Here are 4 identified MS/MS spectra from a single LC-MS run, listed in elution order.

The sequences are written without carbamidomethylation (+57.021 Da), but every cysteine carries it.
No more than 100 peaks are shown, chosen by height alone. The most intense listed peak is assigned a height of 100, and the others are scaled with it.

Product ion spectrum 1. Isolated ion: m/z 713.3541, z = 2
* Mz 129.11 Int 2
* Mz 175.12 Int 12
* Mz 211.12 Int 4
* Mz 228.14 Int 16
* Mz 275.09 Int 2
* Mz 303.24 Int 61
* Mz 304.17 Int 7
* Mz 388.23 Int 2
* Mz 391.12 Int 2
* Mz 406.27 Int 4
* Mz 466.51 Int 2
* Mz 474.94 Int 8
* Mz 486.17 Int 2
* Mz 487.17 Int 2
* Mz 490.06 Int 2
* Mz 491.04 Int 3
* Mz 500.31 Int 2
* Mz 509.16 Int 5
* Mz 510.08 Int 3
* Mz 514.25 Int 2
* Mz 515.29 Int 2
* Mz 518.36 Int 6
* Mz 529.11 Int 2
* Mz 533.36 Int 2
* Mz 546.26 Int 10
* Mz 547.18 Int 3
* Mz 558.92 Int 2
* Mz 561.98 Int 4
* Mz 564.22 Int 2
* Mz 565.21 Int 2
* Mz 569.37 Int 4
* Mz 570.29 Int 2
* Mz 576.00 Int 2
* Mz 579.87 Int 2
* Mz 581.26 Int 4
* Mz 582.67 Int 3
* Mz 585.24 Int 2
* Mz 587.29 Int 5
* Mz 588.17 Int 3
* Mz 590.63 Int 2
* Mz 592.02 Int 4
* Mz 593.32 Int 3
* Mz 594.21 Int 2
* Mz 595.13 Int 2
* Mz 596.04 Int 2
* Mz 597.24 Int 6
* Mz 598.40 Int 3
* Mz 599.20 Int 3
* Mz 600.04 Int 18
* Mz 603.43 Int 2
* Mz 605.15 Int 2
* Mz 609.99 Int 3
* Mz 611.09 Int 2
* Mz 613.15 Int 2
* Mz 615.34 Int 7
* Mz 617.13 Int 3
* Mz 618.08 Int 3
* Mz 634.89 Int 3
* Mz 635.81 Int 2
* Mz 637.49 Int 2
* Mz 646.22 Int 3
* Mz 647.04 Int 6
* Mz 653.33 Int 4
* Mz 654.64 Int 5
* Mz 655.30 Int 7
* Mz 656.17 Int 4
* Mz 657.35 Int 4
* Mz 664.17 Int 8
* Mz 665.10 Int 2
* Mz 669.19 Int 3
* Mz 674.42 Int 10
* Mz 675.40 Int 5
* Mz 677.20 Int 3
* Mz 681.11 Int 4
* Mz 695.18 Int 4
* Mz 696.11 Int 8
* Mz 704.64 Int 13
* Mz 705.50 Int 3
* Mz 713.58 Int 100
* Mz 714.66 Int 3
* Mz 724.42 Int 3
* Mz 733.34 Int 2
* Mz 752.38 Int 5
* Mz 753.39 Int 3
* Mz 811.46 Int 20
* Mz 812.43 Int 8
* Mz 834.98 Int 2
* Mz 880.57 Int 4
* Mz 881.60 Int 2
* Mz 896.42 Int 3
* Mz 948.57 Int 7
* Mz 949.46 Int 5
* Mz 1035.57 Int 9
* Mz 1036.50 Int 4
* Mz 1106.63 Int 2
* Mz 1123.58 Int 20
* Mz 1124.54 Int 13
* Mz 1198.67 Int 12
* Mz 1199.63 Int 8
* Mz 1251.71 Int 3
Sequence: VQYSHHQGADKR
How sure: very strong
Matched peaks: y1 = 175.12, b2-NH3 = 211.12, b2 = 228.14, y2 = 303.24, y7++ = 406.27, y8++ = 474.94, y9++ = 518.36, y5 = 546.26, y5 M+1 = 547.18, a5 = 587.29, b5-H2O = 597.24, y10++ = 600.04, b5 = 615.34, y6-NH3 = 657.35, y11++ = 664.17, y6 = 674.42, y6 M+1 = 675.40, precursor-H2O++ = 704.64, a6 = 724.42, b6 = 752.38, y7 = 811.46, y7 M+1 = 812.43, b7 = 880.57, b7 M+1 = 881.60, y8 = 948.57, y8 M+1 = 949.46, y9 = 1035.57, y9 M+1 = 1036.50, b10 = 1123.58, b10 M+1 = 1124.54, y10 = 1198.67, y10 M+1 = 1199.63, b11 = 1251.71

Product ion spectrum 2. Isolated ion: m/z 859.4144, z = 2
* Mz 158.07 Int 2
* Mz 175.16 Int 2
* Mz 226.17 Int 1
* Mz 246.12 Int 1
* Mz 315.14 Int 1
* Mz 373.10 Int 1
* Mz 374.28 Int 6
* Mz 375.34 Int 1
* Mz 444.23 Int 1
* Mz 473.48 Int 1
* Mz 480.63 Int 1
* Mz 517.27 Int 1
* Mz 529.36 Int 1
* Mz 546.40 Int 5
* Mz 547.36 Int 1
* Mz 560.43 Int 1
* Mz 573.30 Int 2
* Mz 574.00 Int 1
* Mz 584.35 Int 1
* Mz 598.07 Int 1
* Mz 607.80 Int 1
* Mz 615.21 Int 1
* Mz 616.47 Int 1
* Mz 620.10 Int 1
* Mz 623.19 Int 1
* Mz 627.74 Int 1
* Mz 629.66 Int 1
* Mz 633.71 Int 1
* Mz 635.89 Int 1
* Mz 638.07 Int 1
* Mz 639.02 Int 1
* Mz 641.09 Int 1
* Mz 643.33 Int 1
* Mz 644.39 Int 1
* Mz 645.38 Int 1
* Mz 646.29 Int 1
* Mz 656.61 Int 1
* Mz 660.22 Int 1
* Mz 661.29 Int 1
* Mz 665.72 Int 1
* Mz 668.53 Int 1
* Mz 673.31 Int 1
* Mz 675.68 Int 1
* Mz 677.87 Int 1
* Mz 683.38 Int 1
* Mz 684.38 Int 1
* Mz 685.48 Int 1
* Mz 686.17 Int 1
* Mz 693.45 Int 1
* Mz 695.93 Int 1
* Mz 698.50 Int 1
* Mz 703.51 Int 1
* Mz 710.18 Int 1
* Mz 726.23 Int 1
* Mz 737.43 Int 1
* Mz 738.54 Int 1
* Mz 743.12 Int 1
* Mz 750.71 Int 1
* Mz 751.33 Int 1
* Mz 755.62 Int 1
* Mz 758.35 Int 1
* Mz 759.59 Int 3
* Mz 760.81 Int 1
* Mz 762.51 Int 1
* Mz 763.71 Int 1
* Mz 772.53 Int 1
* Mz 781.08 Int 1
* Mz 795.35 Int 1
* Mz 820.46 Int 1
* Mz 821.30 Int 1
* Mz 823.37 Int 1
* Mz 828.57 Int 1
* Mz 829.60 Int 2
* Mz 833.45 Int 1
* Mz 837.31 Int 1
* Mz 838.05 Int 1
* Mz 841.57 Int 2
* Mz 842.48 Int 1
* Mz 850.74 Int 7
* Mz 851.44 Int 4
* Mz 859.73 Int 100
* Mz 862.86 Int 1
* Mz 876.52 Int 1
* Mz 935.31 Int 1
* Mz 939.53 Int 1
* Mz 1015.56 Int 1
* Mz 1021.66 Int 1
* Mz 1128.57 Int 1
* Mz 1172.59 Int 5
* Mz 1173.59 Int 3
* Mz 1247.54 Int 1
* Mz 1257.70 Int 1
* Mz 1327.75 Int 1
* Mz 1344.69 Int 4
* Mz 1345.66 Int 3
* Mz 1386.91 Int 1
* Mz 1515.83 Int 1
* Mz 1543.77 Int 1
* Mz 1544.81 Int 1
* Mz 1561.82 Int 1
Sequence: AENEELRNTDGDKAR
How sure: very strong
Matched peaks: y1-NH3 = 158.07, y1 = 175.16, b3 = 315.14, y3 = 374.28, y3 M+1 = 375.34, b4 = 444.23, y5 = 546.40, y5 M+1 = 547.36, b5 = 573.30, y11++ = 638.07, y6-H2O = 643.33, y13++ = 759.59, y7 = 762.51, b7 = 842.48, precursor-H2O++ = 850.74, y8 = 876.52, b8-NH3 = 939.53, y9-NH3 = 1015.56, b10 = 1172.59, b10 M+1 = 1173.59, y11-NH3 = 1257.70, b12 = 1344.69, b12 M+1 = 1345.66, b14 = 1543.77, b14 M+1 = 1544.81

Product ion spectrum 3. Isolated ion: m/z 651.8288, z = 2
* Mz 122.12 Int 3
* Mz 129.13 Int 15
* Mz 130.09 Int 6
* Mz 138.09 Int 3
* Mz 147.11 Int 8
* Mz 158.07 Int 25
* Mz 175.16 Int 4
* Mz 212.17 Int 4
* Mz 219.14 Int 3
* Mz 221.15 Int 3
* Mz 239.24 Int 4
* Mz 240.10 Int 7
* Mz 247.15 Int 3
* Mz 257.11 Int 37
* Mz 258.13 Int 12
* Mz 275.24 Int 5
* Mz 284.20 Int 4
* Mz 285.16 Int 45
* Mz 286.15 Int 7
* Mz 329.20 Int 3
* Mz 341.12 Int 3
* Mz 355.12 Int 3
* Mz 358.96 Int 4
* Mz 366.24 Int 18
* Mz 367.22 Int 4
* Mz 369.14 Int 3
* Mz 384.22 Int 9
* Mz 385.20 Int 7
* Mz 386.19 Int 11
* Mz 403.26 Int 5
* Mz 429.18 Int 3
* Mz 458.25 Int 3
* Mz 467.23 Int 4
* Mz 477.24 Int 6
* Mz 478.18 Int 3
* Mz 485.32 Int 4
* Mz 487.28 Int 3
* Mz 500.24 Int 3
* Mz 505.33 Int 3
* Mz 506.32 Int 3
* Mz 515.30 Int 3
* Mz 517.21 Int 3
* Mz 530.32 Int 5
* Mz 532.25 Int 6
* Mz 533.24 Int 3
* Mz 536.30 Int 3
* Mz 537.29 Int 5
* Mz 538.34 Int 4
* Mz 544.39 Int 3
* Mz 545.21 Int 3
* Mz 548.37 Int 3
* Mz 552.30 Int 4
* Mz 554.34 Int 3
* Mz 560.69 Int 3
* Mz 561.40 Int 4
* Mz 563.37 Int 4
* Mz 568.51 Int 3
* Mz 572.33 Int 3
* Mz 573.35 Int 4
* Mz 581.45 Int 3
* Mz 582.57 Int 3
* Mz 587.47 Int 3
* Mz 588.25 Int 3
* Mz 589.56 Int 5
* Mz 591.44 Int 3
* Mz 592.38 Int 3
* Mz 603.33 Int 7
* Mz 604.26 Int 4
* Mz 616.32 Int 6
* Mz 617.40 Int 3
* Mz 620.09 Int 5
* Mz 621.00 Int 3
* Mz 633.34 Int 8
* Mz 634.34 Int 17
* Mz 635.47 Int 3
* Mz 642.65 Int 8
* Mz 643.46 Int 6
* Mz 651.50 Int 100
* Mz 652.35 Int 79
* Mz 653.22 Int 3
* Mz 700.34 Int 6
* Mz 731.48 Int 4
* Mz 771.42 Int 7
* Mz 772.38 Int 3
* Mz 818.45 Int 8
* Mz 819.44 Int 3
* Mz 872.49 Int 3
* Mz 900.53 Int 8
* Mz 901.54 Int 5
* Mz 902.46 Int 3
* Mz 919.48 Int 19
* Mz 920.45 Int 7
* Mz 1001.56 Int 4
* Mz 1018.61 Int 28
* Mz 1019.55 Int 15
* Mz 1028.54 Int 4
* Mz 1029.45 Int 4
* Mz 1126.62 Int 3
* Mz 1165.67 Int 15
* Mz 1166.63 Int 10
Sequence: HFVTSQAEQQK
How sure: very strong
Matched peaks: y1-H2O = 129.13, y1 = 147.11, a2 = 257.11, y2 = 275.24, b2 = 285.16, b3-H2O or y6++ = 366.24, b3 = 384.22, y3-NH3 or b7++ = 386.19, y3 = 403.26, b4-H2O = 467.23, b4 = 485.32, y4-NH3 = 515.30, y4 = 532.25, a5 = 544.39, b5-H2O = 554.34, b5 = 572.33, y5 = 603.33, b6 = 700.34, y6 = 731.48, b7 = 771.42, b7 M+1 = 772.38, y7 = 818.45, y7 M+1 = 819.44, a8 = 872.49, b8 = 900.53, y8 = 919.48, y8 M+1 = 920.45, y9-NH3 = 1001.56, y9 = 1018.61, y9 M+1 = 1019.55, b9 = 1028.54, y10 = 1165.67, y10 M+1 = 1166.63

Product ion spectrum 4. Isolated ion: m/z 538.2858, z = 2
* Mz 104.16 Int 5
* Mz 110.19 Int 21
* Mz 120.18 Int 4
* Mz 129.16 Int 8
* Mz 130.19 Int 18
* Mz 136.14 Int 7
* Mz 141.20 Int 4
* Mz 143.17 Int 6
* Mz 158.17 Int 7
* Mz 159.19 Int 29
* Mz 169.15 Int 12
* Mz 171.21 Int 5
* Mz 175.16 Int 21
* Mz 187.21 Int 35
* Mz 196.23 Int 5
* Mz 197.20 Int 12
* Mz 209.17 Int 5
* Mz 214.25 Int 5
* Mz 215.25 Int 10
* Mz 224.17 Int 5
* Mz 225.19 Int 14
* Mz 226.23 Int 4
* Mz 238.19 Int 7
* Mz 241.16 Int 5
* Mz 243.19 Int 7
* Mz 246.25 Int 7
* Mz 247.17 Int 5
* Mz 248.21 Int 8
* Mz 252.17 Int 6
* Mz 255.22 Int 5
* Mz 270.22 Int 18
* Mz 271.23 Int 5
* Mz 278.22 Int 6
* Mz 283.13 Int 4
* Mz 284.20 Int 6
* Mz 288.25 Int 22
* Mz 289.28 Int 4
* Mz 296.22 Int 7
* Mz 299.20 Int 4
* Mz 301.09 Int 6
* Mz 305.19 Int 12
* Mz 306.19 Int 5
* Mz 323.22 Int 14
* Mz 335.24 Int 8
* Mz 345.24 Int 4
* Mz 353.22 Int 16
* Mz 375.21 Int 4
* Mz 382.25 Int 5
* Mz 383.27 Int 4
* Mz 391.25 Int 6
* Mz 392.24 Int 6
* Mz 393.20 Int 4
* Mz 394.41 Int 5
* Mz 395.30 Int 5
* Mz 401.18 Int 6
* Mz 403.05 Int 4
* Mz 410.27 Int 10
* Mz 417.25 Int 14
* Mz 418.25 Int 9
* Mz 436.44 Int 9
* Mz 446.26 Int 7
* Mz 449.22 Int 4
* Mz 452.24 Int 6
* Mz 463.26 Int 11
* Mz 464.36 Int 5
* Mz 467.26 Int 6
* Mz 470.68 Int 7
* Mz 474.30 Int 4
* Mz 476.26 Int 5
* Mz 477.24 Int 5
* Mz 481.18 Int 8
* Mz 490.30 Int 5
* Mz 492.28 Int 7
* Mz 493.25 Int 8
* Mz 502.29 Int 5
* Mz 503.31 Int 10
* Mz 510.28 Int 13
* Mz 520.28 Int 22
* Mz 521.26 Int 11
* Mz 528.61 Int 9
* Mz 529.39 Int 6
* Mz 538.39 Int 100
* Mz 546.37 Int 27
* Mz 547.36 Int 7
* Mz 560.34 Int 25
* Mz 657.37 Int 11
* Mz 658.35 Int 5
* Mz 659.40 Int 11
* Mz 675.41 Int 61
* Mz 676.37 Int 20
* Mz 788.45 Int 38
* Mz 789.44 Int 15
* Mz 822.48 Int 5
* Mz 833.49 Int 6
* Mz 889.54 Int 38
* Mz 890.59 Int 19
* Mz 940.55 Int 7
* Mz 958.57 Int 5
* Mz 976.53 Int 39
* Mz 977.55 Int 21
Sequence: VSTLEEELR
How sure: very strong
Matched peaks: y1-NH3 = 158.17, a2 = 159.19, b2-H2O = 169.15, y1 = 175.16, b2 = 187.21, b3-H2O or y2-H2O = 270.22, b3 or y2 = 288.25, y3 = 417.25, a5 = 502.29, y4 = 546.37, y4 M+1 = 547.36, y5-H2O = 657.37, b6 = 659.40, y5 = 675.41, y5 M+1 = 676.37, y6 = 788.45, y6 M+1 = 789.44, y7 = 889.54, y7 M+1 = 890.59, y8-H2O = 958.57, y8 = 976.53, y8 M+1 = 977.55

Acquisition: The analysed material came from Trypanosoma brucei. The study asks how the organizer protein RESC14 shapes protein interactions within the RNA editing substrate binding complex in Trypanosoma brucei mitochondria. RESC6 and RESC8 were TurboID-tagged in a RESC14 RNAi background, biotinylated mitochondrial proteins were pulled down with streptavidin, and the parental 29-13 cells served as the negative control. Sample details: strain: procyclic form 29-13; material: mitochondrial extract; extract: streptavidin pulldown of biotinylated proteins; genotype: RESC6-TurboID, RESC14 RNAi. The proteins underwent trypsin digestion. These are HCD spectra acquired on Orbitrap Fusion Lumos. Fragments were measured at unit resolution, so match them within 0.5 m/z.